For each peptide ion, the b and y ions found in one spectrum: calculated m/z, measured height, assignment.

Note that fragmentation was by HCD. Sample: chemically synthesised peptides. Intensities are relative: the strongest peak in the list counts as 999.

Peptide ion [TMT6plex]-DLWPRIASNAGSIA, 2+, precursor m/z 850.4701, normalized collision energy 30
203.139 90 y2
345.197 450 b1
347.193 20 y4
458.281 230 b2
641.859 70 b9++
644.361 280 b3
677.377 160 b10++
705.888 220 b11++
749.404 999 b12++
805.946 619 b13++
1056.580 210 y11
1242.659 110 y12
1282.711 30 b9
1355.743 170 y13
1410.769 50 b11
1497.801 80 b12

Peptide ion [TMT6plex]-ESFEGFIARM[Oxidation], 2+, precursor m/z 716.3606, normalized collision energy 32
166.053 120 y1
322.154 20 y2
359.213 370 b1
393.191 30 y3
446.245 160 b2
506.276 20 y4
593.313 160 b3
633.838 929 b9++
653.344 20 y5
710.365 180 y6
722.356 519 b4
779.377 549 b5
839.408 60 y7
926.446 999 b6
1039.530 470 b7
1073.508 150 y9
1110.567 340 b8

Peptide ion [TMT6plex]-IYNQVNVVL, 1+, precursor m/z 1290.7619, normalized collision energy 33
343.254 390 b1
506.318 270 b2
620.361 360 b3
748.419 949 b4
847.488 589 b5
961.530 999 b6
1060.599 639 b7
1159.667 330 b8

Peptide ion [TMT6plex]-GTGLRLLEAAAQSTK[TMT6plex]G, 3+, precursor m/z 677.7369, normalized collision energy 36
357.727 285 b5++
433.297 571 y2
445.261 143 b3
534.345 428 y3
535.332 714 b8++
570.851 285 b9++
606.369 571 b10++
621.377 999 y4
641.888 428 b11++
705.917 571 b12++
749.435 714 y5
820.473 571 y6
891.510 285 y7
962.547 428 y8
1091.589 143 y9

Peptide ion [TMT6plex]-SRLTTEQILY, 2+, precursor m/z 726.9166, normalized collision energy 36
182.081 50 y1
295.165 60 y2
394.745 10 b5++
459.266 290 b6++
473.303 10 b2
523.296 999 b7++
579.838 290 b8++
636.380 110 b9++
917.525 170 b6
1045.584 300 b7
1158.668 70 b8

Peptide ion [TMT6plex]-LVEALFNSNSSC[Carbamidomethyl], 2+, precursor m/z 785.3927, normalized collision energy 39
179.048 609 y1
266.081 300 y2
343.254 240 b1
353.113 40 y3
442.323 260 b2
571.365 470 b3
642.402 999 b4
755.486 989 b5
902.555 310 b6
1016.598 150 b7
1103.630 50 b8
1217.673 30 b9

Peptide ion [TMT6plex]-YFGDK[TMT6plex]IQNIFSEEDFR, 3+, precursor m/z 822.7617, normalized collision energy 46
175.119 360 y1
322.187 999 y2
393.234 200 b1
437.214 40 y3
535.308 120 b5++
540.302 60 b2
566.257 30 y4
591.850 50 b6++
597.323 30 b3
655.879 70 b7++
695.299 10 y5
712.350 240 b4
712.901 90 b8++
782.332 20 y6
886.493 10 b11++
929.400 30 y7
1156.527 10 y9

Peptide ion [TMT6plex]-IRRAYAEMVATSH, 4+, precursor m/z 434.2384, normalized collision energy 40
156.077 999 y1
219.157 10 b3+++
242.836 20 b4+++
243.109 210 y2
297.190 30 b5+++
320.870 40 b6+++
328.232 20 b3++
343.254 20 b1
344.156 60 y3
363.750 10 b4++
363.884 200 b7+++
407.564 20 b8+++
415.194 80 y4
445.282 70 b5++
480.801 80 b6++
514.262 10 y5
545.322 450 b7++
610.842 100 b8++
660.376 30 b9++